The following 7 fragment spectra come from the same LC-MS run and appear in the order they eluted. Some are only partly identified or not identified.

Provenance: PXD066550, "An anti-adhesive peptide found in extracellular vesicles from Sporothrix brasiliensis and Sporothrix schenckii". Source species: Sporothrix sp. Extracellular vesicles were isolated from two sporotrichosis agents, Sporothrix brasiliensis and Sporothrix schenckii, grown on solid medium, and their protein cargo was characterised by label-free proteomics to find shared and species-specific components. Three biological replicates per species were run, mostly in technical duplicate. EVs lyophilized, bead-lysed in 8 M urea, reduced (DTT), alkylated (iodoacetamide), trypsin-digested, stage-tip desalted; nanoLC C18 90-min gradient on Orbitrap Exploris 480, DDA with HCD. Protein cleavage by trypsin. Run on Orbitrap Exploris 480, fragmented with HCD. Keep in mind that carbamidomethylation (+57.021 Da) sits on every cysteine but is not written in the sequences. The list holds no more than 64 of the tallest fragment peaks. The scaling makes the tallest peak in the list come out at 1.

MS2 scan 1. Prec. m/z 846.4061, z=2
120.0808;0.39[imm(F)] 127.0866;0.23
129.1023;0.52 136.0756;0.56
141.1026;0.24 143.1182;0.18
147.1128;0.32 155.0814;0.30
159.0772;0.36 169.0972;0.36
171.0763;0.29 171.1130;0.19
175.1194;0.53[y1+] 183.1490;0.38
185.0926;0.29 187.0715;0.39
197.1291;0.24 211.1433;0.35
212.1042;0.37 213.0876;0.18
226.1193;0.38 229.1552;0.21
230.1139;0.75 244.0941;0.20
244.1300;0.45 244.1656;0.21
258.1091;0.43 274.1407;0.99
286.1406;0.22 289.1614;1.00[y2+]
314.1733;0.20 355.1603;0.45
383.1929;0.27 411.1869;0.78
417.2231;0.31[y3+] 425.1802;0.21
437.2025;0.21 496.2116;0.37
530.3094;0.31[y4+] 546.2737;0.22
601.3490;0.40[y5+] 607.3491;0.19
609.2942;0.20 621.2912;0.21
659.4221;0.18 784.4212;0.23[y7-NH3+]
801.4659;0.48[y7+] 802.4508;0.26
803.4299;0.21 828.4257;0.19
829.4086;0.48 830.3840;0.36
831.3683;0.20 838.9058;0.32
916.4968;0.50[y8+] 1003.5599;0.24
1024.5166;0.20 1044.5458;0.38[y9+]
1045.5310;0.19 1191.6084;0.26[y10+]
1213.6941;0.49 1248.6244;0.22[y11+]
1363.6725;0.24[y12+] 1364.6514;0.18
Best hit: VDNN(deam)GFQDSLALQNR (prob. 85%)
Calculated mass: 1690.7911 Da | Explained intensity: 24% | Cleavages seen: 11 of 14 | Precursor neutral mass: 1690.798 Da | Residues the ladder does not order: V1-N3, S9-L10

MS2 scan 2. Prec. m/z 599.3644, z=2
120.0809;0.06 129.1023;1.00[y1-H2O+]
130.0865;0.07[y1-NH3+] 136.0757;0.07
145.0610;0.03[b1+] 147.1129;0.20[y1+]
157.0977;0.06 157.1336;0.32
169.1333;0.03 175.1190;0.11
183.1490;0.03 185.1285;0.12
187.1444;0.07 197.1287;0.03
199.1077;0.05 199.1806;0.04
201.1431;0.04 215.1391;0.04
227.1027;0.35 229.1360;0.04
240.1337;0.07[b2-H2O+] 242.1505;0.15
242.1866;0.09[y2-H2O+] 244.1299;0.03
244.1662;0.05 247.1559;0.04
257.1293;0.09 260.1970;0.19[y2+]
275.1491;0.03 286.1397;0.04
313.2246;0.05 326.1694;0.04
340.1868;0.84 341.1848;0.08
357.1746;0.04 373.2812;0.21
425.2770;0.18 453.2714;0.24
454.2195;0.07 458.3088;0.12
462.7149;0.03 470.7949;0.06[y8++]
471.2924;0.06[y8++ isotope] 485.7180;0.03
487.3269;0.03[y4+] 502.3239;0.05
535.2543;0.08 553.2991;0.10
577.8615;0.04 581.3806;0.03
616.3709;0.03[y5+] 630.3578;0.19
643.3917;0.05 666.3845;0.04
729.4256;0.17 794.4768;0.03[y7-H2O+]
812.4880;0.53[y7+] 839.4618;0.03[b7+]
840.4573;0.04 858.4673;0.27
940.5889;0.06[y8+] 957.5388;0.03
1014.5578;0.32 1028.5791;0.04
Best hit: (carb)-TLKPVEQVLK (prob. 90%)
Calculated mass: 1196.7129 Da | Explained intensity: 32% | Cleavages seen: 8 of 9 | Precursor neutral mass: 1196.714 Da | Residues the ladder does not order: P4-V5

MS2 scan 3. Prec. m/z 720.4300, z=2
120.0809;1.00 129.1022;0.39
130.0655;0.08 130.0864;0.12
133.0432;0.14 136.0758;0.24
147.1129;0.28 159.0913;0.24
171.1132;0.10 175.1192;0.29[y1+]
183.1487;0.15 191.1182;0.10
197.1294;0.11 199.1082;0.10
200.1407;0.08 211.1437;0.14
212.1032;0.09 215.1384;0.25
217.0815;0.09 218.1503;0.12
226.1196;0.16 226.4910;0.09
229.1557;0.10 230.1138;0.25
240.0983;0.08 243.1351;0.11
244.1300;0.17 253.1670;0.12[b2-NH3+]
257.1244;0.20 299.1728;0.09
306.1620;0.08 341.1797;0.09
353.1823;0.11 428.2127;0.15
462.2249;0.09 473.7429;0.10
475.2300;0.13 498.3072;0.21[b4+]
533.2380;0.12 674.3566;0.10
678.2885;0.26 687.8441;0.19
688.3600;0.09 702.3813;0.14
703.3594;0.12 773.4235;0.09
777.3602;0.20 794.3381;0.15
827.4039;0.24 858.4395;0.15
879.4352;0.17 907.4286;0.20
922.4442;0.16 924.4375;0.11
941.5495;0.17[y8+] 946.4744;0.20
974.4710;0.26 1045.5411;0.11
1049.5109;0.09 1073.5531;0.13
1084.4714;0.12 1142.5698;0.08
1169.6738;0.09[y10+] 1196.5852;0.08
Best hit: LRLDQLVIQQGR as its M+1 isotope (prob. 45%)
Precursor neutral mass: 1438.845 Da (M+1 peak)

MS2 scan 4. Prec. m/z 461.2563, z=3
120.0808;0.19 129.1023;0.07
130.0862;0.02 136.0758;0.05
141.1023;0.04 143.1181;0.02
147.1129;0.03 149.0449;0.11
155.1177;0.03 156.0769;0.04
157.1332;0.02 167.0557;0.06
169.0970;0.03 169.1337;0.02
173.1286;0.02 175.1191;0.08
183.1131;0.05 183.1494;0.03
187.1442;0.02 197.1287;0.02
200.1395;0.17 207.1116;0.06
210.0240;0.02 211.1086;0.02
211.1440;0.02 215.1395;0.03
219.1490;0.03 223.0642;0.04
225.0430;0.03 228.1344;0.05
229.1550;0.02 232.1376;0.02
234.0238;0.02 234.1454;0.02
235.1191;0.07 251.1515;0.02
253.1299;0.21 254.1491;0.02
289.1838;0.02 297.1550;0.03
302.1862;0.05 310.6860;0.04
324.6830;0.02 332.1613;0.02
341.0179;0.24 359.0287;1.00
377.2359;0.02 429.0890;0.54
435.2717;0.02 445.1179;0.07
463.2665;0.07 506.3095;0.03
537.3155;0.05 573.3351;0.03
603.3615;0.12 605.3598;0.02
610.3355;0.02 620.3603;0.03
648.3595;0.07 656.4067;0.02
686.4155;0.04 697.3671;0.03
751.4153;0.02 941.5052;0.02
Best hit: no reliable match
Precursor neutral mass: 1380.747 Da

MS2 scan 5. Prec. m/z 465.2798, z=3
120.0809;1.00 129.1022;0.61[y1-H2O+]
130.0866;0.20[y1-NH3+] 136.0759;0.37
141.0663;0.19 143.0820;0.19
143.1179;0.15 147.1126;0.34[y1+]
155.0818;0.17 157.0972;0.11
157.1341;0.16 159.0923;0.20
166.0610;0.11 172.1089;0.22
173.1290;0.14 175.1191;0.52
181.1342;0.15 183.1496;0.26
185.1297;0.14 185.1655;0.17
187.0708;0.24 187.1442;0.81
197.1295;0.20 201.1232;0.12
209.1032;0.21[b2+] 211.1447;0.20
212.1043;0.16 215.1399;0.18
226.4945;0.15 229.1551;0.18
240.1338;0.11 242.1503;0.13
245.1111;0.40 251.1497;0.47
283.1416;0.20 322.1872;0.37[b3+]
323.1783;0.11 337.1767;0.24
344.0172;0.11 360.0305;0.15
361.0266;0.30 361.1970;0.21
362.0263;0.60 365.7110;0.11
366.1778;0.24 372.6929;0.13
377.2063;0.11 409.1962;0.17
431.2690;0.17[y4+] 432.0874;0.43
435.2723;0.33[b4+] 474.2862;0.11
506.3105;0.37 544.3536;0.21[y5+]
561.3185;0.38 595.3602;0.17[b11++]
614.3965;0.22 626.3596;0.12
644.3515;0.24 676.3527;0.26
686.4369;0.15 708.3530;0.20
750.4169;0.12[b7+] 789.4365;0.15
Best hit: HALLLSDVLVQGK as its M+1 isotope (prob. 85%)
Calculated mass: 1391.8136 Da | Explained intensity: 17% | Cleavages seen: 8 of 12 | Precursor neutral mass: 1392.818 Da (M+1 peak) | Residues the ladder does not order: H1-A2, L5-D7, V10-Q11

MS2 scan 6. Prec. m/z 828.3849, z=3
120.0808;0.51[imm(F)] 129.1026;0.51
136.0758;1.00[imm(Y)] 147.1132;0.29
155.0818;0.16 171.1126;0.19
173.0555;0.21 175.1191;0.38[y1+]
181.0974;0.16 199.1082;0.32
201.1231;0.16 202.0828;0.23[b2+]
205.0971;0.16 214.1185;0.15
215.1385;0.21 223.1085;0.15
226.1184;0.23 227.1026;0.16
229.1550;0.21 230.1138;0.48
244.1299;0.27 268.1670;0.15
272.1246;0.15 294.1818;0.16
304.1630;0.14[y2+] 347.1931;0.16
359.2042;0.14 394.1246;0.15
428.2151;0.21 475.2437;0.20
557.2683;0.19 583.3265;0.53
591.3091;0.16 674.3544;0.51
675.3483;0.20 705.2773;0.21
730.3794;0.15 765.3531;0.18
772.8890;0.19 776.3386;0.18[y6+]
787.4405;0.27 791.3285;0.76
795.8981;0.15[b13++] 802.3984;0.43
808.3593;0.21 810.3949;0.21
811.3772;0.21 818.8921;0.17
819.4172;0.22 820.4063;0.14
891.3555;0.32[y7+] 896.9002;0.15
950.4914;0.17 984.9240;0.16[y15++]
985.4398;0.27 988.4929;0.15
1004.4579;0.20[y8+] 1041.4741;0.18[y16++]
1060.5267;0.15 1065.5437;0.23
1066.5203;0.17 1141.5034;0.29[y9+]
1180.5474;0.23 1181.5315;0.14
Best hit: SNPTLLEFM(ox)QYHIDNCPTER as its M+2 isotope (prob. 80%)
Precursor neutral mass: 2482.133 Da (M+2 peak)

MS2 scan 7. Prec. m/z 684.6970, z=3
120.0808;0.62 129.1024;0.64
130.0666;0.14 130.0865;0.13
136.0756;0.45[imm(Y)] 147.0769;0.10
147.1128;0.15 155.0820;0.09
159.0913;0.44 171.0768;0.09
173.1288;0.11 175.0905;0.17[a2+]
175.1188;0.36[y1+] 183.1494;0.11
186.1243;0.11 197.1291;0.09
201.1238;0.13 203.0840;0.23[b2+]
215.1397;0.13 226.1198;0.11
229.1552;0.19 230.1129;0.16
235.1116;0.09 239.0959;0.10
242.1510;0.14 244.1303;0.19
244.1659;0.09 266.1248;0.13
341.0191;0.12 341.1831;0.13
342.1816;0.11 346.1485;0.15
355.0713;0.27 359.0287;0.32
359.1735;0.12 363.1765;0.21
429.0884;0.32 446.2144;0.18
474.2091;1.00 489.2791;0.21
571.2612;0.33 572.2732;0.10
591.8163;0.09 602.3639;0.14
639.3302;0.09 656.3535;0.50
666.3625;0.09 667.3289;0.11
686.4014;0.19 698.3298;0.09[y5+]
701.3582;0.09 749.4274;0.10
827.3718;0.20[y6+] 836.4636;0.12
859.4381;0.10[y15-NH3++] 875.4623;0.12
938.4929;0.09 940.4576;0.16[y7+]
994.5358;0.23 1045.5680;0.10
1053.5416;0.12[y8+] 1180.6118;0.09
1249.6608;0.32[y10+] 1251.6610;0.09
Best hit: MALQDGGKPVLLECLSYR as its M+2 isotope (prob. 85%)
Calculated mass: 2049.0387 Da | Explained intensity: 18% | Cleavages seen: 7 of 17 | Protein match: 2-oxoisovalerate dehydrogenase subunit alpha (SEUCBS140593_009697, A0ABP0CX04) | Precursor neutral mass: 2051.069 Da (M+2 peak) | Residues the ladder does not order: M1-A2, L3-K8, P9-V10, C14-Y17